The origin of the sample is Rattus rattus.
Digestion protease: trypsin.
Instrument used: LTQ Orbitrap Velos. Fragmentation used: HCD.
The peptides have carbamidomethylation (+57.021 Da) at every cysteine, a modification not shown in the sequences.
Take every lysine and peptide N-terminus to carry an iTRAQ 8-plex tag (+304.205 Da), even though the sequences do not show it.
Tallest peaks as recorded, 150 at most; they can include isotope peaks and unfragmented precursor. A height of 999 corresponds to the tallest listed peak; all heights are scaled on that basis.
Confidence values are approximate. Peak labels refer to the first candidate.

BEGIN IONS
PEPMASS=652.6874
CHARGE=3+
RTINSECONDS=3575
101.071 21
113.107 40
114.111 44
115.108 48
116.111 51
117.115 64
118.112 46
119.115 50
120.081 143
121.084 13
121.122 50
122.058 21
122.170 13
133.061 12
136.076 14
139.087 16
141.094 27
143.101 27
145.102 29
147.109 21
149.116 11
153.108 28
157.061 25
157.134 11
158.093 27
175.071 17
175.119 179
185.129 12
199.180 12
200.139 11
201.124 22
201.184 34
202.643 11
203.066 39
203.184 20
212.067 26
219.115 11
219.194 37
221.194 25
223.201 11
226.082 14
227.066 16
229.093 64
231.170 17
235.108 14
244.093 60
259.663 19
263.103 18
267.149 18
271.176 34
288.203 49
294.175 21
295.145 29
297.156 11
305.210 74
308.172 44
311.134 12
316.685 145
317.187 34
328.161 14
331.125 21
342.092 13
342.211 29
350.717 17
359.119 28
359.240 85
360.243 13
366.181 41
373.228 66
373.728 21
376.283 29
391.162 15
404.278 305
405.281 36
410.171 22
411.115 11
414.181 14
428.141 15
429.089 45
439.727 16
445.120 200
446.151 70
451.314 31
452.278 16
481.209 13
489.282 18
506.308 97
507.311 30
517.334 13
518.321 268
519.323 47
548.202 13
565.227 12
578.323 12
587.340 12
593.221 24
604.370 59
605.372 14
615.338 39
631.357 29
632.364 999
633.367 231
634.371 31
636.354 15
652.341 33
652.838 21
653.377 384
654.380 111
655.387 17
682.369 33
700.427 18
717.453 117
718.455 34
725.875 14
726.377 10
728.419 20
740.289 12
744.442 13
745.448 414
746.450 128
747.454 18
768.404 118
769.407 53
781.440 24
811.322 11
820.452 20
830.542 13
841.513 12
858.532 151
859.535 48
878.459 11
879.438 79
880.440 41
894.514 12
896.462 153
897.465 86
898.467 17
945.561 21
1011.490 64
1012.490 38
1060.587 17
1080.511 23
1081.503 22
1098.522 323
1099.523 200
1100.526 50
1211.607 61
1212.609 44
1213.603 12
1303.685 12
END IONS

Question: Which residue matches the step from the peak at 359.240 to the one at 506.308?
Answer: Difference 147.068, in line with phenylalanine (F) (residue mass 147.068).

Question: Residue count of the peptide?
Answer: Peptide length = 14 residues.

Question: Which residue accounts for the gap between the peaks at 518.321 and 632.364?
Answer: The distance between the peaks is 114.043, which fits the residue mass of asparagine (N), 114.043.

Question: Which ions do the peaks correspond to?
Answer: b3 632.364; b4 745.448; y9 1098.522; b1 404.278; b2 518.321; b3 isotope 633.367; y9 isotope 1099.523; y1 175.119; y7 896.462; b5 858.532; b4 isotope 746.450; y6 768.404; a4 717.453; y4 506.308; y7 isotope 897.465; y3 359.240; y7-NH3 879.438; intact tag 305.210; internal-SDQD 446.151; internal-NN 229.093; y8 1011.490; tag reporter 117.115; y10 1211.607; internal-DQ 244.093; a3 604.370; y6 isotope 769.407; tag reporter 116.111; tag reporter 119.115; tag reporter 121.122; y9 2nd isotope 1100.526; y2 288.203; b5 isotope 859.535; tag reporter 115.108; b2 isotope 519.323; tag reporter 118.112; tag reporter 114.111; y10 isotope 1212.609; y7-NH3 isotope 880.440; internal-FFA 366.181; tag reporter 113.107; internal-SD 203.066; b3-NH3 615.338; y8 isotope 1012.490; b1 isotope 405.281; a4 isotope 718.455; y2-NH3 271.176; b3 2nd isotope 634.371; y4 isotope 507.311; a1 376.283; y3-NH3 342.211; internal-FF 295.145; internal-DQD 359.119; y1-NH3 158.093; y9-H2O 1080.511; y9-H2O isotope 1081.503; internal-IS 201.124; internal-DFF 410.171; internal-SDQ 331.125; b6 945.561; Q immonium 101.071; b4-NH3 728.419; internal-FF-CO 267.149; y4-NH3 489.282; b4 2nd isotope 747.454; internal-DF 263.103; y7 2nd isotope 898.467; internal-SD-CO 175.071; b7 1060.587; y7-H2O²⁺ 439.727; y5-NH3 636.354; internal-QDF 391.162; internal-DF-CO 235.108; a3 isotope 605.372; a5 830.542; y3 isotope 360.243; internal-DFFA 481.209; internal-AL 185.129; y10 2nd isotope 1213.603; b9 1303.685; b5-NH3 841.513; internal-AL-CO 157.134; y7-H2O 878.459; internal-FA 219.115

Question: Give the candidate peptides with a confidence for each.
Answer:
  VNNLISDQDFFALR | 0.99

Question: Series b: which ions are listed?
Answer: b1, b2, b3, b4, b5, b6, b7 and b9.

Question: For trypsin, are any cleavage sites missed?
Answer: Zero.

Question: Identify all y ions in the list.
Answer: y1, y2, y3, y4, y6, y7, y8, y9 and y10.

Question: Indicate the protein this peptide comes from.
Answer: LysM and putative peptidoglycan-binding domain-containing protein 3 (Lysmd3, Q5M836, Rattus norvegicus), residues 92 to 105.